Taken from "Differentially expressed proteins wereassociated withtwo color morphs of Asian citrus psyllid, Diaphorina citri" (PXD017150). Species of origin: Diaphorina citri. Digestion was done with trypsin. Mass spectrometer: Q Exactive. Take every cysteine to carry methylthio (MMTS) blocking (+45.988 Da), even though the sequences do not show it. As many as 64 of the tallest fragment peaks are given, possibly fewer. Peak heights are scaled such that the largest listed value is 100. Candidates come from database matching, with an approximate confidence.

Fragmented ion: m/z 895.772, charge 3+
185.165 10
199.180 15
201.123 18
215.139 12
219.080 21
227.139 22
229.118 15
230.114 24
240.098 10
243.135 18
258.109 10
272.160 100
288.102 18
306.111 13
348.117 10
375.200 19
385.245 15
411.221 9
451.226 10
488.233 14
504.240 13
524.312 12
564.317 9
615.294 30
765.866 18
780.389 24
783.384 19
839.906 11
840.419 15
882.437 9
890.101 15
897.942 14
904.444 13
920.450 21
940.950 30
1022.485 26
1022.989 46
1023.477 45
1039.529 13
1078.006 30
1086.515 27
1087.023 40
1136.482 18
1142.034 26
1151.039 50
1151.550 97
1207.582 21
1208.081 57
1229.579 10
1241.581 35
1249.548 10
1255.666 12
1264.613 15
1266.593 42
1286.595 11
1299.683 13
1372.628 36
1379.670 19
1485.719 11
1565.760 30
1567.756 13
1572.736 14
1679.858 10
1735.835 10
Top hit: SALLEQYSDIWLDKQDYLEAER
ID confidence: 0.98
Could also be: n/a
Modifications: none; Chemical formula: C120H181N29O41; Theoretical neutral mass: 2684.2970 Da; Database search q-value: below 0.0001; Protein: Probable elongation factor 1-delta (LOC103512639, A0A3Q0IZY7); Protein positions: 4-25; Neutral mass: 2684.294 Da; Order not shown by the fragments: S1-L3, S8-I10, D13-K14, Q15-D16, Y17-L18, A20-R22
What each peak is: 375.200: y3; 504.240: y4; 780.389: y6; 1023.477: y8; 1266.593: y10; 1379.670: y11; 1565.760: y12; 783.384: y12(2+); 940.950: y15(2+); 1022.485: y16(2+); 1086.515: y17(2+); 1151.039: y18(2+); 1207.582: y19(2+); 272.160: b3; 385.245: b4; 1078.006: y17-NH3(2+); 1142.034: y18-H2O(2+); 890.101: precursor-NH3(3+); 201.123: internal DI-CO; 215.139: internal LE-CO; 229.118: internal DI; 230.114: internal EQ-CO; 240.098: internal EQ-H2O; 243.135: internal LE; 258.109: internal EQ; 1022.989: y16(2+) iso1; 1087.023: y17(2+) iso1; 1151.550: y18(2+) iso1; 1208.081: y19(2+) iso1